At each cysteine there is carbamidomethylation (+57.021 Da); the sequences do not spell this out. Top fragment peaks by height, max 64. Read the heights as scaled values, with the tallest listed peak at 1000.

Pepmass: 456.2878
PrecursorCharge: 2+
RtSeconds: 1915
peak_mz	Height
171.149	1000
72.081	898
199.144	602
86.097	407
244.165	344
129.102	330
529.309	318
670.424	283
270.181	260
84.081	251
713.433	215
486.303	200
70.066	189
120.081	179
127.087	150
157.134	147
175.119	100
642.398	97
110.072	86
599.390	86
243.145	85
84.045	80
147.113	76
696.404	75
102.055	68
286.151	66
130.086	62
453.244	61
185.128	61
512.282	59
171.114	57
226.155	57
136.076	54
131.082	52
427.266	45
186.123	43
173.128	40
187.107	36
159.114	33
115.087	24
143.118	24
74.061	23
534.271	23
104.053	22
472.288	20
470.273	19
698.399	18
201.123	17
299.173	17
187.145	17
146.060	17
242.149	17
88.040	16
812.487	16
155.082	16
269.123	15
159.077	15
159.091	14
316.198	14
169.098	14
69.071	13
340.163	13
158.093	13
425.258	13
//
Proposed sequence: VVAIGGK(carb)PK
Match probability: 90%
Theoretical neutral mass: 910.5600 Da
Precursor error: +1.1 ppm
Cleavages seen: 6 of 8
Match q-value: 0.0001
Neutral mass: 910.561 Da
Marked peaks:
- 147.113: y1
- 244.165: y2
- 472.288: y4
- 529.309: y5
- 642.398: y6
- 713.433: y7
- 199.144: b2
- 270.181: b3
- 129.102: y1-H2O
- 130.086: y1-NH3
- 226.155: y2-H2O
- 512.282: y5-NH3
- 696.404: y7-NH3
- 171.149: a2
- 143.118: internal VA-CO
- 157.134: internal AI-CO
- 171.114: internal VA
- 185.128: internal AI
- 242.149: internal AIG
- 286.151: internal GGK(carb)
- 299.173: internal AIGG
- 70.066: P immonium
- 72.081: V immonium
- 84.081: K-NH3 immonium
- 86.097: L/I immonium

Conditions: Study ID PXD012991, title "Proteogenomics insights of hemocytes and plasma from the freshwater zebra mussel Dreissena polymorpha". Sample organism: Dreissena polymorpha. Peptides were generated by digestion with trypsin. Instrument for these spectra: Q Exactive.